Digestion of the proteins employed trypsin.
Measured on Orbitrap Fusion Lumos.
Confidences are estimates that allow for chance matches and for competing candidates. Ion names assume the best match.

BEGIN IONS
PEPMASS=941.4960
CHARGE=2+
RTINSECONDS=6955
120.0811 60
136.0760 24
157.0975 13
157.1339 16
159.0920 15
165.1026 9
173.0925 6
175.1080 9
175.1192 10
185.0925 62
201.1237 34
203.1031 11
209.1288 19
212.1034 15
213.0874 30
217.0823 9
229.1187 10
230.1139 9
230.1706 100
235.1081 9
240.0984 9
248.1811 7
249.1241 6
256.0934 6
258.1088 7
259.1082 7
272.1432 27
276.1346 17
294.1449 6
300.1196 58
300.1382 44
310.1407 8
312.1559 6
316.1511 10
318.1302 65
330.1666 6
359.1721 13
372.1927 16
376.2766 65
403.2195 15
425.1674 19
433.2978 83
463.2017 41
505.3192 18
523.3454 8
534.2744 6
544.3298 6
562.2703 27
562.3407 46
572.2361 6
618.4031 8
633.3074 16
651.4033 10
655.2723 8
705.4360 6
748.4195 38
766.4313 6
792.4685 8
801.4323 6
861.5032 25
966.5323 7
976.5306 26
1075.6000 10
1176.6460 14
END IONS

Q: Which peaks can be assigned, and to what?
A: immonium F at 120.0811, immonium W at 159.0920, a2 at 175.1080, b2-H2O at 185.0925, internal TV at 201.1237, b2 at 203.1031, internal QT-H2O at 212.1034, internal TD at 217.0823, internal DI at 229.1187, internal QT at 230.1139, tag ion at 230.1706, internal FQ at 276.1346, b3-H2O at 300.1196, internal TDI-H2O at 312.1559, internal TVD at 316.1511, b3 at 318.1302, internal TDI at 330.1666, y1 at 376.2766, y2 at 433.2978, y3-H2O at 544.3298, y3 at 562.3407, y4 at 748.4195, y5 at 861.5032, y6 at 976.5306, y7 at 1075.6000, y8 at 1176.6460

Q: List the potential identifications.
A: TTDIFQTVDLWEGK(tmt)
Confidence in the match: 0.99
Next best: none